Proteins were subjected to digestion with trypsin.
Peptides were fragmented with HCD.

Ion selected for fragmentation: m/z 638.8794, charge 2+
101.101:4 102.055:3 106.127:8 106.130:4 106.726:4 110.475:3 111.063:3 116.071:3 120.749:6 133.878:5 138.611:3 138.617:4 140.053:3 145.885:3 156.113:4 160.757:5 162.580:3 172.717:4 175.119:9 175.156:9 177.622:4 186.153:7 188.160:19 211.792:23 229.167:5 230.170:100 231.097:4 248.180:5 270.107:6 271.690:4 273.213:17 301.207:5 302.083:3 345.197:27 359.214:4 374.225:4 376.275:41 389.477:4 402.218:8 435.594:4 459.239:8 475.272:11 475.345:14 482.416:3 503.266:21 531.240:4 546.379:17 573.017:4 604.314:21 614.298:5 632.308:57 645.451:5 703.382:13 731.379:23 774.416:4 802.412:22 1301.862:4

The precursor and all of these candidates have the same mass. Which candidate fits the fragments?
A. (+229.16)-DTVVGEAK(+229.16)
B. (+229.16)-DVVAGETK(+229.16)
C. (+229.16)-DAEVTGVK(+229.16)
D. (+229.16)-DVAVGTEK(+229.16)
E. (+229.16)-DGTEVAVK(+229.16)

Candidate E, (+229.16)-DGTEVAVK(+229.16). How many b and y ions match? 2 for A, 2 for B, 4 for C, 2 for D and 10 for E.

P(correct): 0.99
Peak identities: 230.17: intact tag | 632.31: b_4 | 376.28: y_1 | 345.20: b_1 | 731.38: b_5 | 802.41: b_6 | 604.31: a_4 | 503.27: b_3 | 546.38: y_3 | 475.35: y_2 | 703.38: a_5 | 475.27: a_3 | 402.22: b_2 | 645.45: y_4 | 614.30: b_4-H2O | 374.23: a_2 | 774.42: a_6 | 231.10: internal TE | 102.06: imm. E